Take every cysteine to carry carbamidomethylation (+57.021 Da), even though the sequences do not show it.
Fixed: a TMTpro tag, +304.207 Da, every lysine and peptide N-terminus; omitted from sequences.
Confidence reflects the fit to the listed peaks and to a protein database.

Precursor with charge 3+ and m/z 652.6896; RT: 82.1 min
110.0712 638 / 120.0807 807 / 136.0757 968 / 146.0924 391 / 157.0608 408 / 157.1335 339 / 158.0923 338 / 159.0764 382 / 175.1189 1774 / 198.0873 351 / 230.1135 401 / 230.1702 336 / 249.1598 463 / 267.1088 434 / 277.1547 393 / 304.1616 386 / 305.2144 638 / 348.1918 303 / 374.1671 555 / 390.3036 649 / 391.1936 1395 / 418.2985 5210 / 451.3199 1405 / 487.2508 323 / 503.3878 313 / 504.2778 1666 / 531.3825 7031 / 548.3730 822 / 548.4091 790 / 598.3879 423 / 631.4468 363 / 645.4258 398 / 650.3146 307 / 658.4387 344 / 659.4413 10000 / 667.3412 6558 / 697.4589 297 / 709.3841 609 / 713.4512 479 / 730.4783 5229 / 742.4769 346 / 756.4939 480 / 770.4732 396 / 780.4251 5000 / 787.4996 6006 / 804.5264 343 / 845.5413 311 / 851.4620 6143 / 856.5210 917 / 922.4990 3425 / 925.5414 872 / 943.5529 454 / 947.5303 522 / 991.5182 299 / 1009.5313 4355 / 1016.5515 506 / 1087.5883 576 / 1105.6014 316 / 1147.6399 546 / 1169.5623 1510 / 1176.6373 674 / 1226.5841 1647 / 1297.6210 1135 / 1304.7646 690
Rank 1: LIQAGCSAAIYLSER (confidence 0.99)
Mods: only the fixed ones; Chemical formula: C79[13C]7H143N21[15N]2O26S; Monoisotopic mass: 1955.0471 Da; Precursor error: -0.1 ppm; Matched intensity: 85%; Bonds covered: 14 of 14; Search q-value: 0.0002; From protein: NADPH-dependent 3-demethoxyubiquinone 3-hydroxylase, mitochondrial (Coq7, Q63619); Precursor neutral mass: 1955.047 Da; Order not fixed by the main ion series: none
Peak identities: 175.1189 [y1]; 304.1616 [y2]; 391.1936 [y3]; 504.2778 [y4]; 667.3412 [y5]; 780.4251 [y6]; 851.4620 [y7]; 922.4990 [y8]; 1009.5313 [y9]; 1169.5623 [y10]; 1226.5841 [y11]; 1297.6210 [y12]; 418.2985 [b1]; 531.3825 [b2]; 659.4413 [b3]; 730.4783 [b4]; 787.4996 [b5]; 947.5303 [b6]; 1105.6014 [b8]; 1176.6373 [b9]; 158.0923 [y1-NH3]; 374.1671 [y3-NH3]; 487.2508 [y4-NH3]; 650.3146 [y5-NH3]; 991.5182 [y9-H2O]; 713.4512 [b4-NH3]; 770.4732 [b5-NH3]; 1016.5515 [b7-H2O]; 1087.5883 [b8-H2O]; 390.3036 [a1]; 503.3878 [a2]; 631.4468 [a3]; 159.0764 [internal SA]; 230.1135 [internal SAA]; 249.1598 [internal IY-CO]; 277.1547 [internal IY]; 348.1918 [internal AIY]; 136.0757 [imm Y]; 305.2144 [whole tag]

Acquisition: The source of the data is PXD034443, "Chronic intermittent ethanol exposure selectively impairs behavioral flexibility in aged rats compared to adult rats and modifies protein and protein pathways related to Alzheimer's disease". The sample was prepared from Rattus norvegicus. Sample details: material: hippocampus; time: young adult (8 weeks old at start); tmt mix: ethanol gavage and water gavage rats; fraction: 10. Peptides were produced with trypsin as the protease. MS used: Q Exactive HF.